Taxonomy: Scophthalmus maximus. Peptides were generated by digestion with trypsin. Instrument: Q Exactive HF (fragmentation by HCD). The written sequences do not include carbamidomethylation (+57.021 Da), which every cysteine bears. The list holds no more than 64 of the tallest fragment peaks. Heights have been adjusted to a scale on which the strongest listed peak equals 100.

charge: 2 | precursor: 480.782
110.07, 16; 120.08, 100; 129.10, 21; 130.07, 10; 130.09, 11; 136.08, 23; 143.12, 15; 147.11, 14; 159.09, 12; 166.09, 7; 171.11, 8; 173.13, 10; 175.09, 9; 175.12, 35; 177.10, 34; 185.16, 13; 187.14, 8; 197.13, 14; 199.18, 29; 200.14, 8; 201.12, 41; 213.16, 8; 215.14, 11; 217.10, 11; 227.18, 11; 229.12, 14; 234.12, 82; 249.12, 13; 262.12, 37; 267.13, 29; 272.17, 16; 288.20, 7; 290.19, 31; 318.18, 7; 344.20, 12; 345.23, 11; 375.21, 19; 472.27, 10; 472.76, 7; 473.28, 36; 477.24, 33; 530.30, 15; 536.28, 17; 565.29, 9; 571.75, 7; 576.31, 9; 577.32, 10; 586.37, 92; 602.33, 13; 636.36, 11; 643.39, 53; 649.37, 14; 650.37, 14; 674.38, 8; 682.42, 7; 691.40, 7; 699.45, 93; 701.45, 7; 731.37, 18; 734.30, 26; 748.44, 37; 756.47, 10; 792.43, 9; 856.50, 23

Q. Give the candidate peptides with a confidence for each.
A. NFIIQGLR
Est. probability: 90%

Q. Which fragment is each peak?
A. immonium F at 120.08 | y1 at 175.12 | a2 at 234.12 | b2 at 262.12 | y2 at 288.20 | y3 at 345.23 | b3 at 375.21 | p-17^2 at 472.27 | y4 at 473.28 | y5 at 586.37 | y6-17 at 682.42 | y6 at 699.45

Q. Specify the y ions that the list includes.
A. y1, y2, y3, y4, y5 and y6.

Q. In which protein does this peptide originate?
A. Metalloendopeptidase (F2P81_005013, A0A6A4T800), residues 110 to 117; number of other genes with the same peptide: 3.

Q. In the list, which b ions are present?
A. b2 and b3.